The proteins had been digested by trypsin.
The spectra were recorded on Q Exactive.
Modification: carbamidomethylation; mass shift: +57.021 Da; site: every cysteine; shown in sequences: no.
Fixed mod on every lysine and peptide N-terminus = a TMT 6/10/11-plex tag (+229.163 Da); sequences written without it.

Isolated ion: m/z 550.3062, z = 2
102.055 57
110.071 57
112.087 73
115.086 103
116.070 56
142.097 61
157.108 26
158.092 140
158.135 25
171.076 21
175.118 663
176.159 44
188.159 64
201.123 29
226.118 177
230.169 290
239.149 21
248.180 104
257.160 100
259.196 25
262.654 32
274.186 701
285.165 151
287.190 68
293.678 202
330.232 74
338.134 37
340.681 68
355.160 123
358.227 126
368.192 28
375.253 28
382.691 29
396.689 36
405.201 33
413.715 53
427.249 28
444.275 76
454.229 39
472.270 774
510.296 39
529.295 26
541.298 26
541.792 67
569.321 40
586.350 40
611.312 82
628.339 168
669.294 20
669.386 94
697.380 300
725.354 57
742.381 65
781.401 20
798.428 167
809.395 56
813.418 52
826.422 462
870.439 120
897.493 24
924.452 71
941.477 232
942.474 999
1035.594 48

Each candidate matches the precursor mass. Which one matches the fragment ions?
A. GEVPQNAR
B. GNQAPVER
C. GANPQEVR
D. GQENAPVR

C
Per candidate, the matched b and y ions number 3 for A, 5 for B, 11 for C and 5 for D.

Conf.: 99%
Identified fragments: 102.06: immonium E | 112.09: immonium R-17 | 157.11: y1-18 | 158.09: y1-17 | 175.12: y1 | 226.12: PQ internal | 230.17: intact tag | 257.16: y2-17 | 259.20: a1 | 274.19: y2 | 287.19: b1 | 330.23: a2 | 355.16: PQE internal | 358.23: b2 | 444.28: a3 | 454.23: PQEV internal | 472.27: b3 | 541.30: precursor-18(2+) | 541.79: precursor-17(2+) | 569.32: b4 | 611.31: y5-17 | 628.34: y5 | 669.39: a5 | 697.38: b5 | 725.35: y6-17 | 742.38: y6 | 798.43: a6 | 809.40: b6-17 | 813.42: y7 | 826.42: b6